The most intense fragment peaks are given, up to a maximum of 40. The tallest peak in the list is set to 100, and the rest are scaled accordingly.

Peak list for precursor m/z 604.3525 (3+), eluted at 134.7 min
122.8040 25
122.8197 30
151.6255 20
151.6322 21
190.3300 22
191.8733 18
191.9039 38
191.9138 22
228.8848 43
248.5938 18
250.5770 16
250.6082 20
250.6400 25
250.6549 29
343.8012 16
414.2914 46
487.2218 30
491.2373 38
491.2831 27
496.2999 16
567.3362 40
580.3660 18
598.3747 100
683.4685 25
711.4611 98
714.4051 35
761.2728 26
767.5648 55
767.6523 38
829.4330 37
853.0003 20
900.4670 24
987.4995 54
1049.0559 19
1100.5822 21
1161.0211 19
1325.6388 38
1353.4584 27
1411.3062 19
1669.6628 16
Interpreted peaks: y(4) (496.2999), y(5) (567.3362), y(6) (714.4051), y(7) (829.4330), y(8) (900.4670), y(9) (987.4995), y(10) (1100.5822), b(2) (414.2914), b(4) (598.3747), b(5) (711.4611), b(4)-H2O (580.3660), a(5) (683.4685)
Proposed peptide: (+229.16)-IAPSILSADFAHLAR (confidence 0.99)
Mods: a TMT 6/10/11-plex tag on the N-terminus
Chemical formula: C80[13C]4H136N21[15N]O22
Theoretical neutral mass: 1810.0304 Da
Precursor error: +2.9 ppm
Bonds covered: 9 of 14
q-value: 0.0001
Precursor neutral mass: 1810.036 Da

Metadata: Material from Lacticaseibacillus rhamnosus was analysed. Recorded for this sample: strain: BS-Pro-8 (KCTC 15876BP); material: bacterial vesicles (extracellular vesicles and cell-derived vesicles, pooled); method: TMT 6-plex, nano-LC C18, Orbitrap Exploris 480; tmt channels: extracellular vesicles and cell-derived vesicles. The sample was digested using trypsin. The fragmentation method was HCD.